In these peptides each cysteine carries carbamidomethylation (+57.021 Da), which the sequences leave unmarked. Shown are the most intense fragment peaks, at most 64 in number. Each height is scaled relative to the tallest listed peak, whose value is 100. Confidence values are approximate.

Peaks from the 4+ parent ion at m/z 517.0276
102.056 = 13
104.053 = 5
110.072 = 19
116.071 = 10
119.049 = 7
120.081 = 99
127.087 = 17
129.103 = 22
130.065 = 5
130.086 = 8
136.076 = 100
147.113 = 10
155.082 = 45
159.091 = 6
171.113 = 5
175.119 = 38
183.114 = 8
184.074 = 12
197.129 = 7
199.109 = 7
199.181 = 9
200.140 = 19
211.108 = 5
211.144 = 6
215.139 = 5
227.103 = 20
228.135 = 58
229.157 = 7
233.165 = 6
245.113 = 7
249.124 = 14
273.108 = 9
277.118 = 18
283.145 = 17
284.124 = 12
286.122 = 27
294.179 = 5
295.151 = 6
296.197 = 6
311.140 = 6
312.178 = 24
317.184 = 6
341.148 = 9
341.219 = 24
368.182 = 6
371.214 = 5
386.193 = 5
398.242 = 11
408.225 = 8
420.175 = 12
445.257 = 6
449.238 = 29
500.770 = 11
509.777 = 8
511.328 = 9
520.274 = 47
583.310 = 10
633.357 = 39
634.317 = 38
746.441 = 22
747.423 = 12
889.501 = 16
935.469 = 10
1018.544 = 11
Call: INILGPEYFEE(me)LLAHHR, probability 90%
Modifications: methylation on E11; Elemental formula: C96H145N25O26; Theoretical neutral mass: 2064.0793 Da; Bonds covered: 12 of 16; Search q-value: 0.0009; From protein: Acetolactate synthase small subunit (ilv-4, Q1K5I3); Measured neutral mass: 2064.081 Da; Order taken from the database: I1-N2, L4-G5, P6-Y8
Peak assignments: 175.119 y1 +R; 312.178 y2 +H; 449.238 y3 +H; 520.274 y4 +A; 633.357 y5 +L; 317.184 y5(2+); 746.441 y6 +L; 889.501 y7 +E(me); 445.257 y7(2+); 1018.544 y8 +E; 509.777 y8(2+); 583.310 y9(2+) +F; 228.135 b2 +IN; 341.219 b3 +I; 511.328 b5 +LG; 295.151 y2-NH3; 500.770 y8-H2O(2+); 211.108 b2-NH3; 200.140 a2; 127.087 int. GP-CO; 155.082 int. GP; 171.113 int. LG; 199.109 int. PE-CO; 227.103 int. PE; 245.113 int. EE(me)-CO; 249.124 int. FE-CO; 273.108 int. EE(me); 277.118 int. FE; 283.145 int. YF-CO; 284.124 int. GPE; 311.140 int. YF; 368.182 int. EE(me)L-H2O; 386.193 int. EE(me)L; 398.242 int. NILG; 420.175 int. FEE(me); 102.056 imm E; 110.072 imm H; 120.081 imm F; 136.076 imm Y

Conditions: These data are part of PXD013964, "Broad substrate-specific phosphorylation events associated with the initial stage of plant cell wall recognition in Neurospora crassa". Species of origin: Neurospora crassa. The study asks how Neurospora crassa changes protein phosphorylation in the first minutes after sensing plant cell wall-related sugars. Sucrose-grown wild-type mycelium was starved briefly, then shifted for 2 min to D-galacturonic acid plus L-rhamnose, D-glucose, D-xylose, cellobiose or glucomannodextrins, or kept for 1 h without carbon, with 4 biological replicates. Global proteome and IMAC-enriched phosphoproteome were measured label-free. Recorded for this sample: strain: FGSC 2489; genotype: wild type; medium: Vogel's salts, pre-grown on 2% sucrose; treatment: D-galacturonic acid + L-rhamnose; dose: 1 mM each; time: 2 minute. Protease: trypsin. Instrument | Q Exactive.